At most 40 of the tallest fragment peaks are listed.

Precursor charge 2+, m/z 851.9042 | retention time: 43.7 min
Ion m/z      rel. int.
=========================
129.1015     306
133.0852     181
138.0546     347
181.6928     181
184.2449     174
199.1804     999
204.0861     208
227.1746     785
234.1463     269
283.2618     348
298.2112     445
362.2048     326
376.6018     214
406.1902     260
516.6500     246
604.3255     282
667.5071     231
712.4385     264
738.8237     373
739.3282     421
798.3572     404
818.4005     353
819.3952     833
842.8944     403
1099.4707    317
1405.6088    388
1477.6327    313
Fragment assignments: 234.1463 y2 +SK, 362.2048 y4 +GA, 604.3255 y6 +IE, 798.3572 y8 +GD(na), 1405.6088 y13, 738.8237 y14^2 +A, 227.1746 b2 +LI, 298.2112 b3 +A, 1099.4707 b10, 129.1015 y1-H2O, 199.1804 a2, 842.8944 prec-H2O^2, 739.3282 y14^2 13C
Candidate peptides: {"LIAAYC(cam)NVGDIEGASK with a sodium ion in place of a proton (+21.982 Da); the site is not settled": 0.40}
Observed mass: 1701.794 Da

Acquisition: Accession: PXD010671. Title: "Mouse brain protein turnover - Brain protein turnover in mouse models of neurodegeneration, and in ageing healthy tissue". The biological source of the sample is Mus musculus. The sample: medium: heavy lysine (13C6-lysine) diet. enzyme=trypsin. The instrument was Q Exactive, and the fragmentation method was HCD.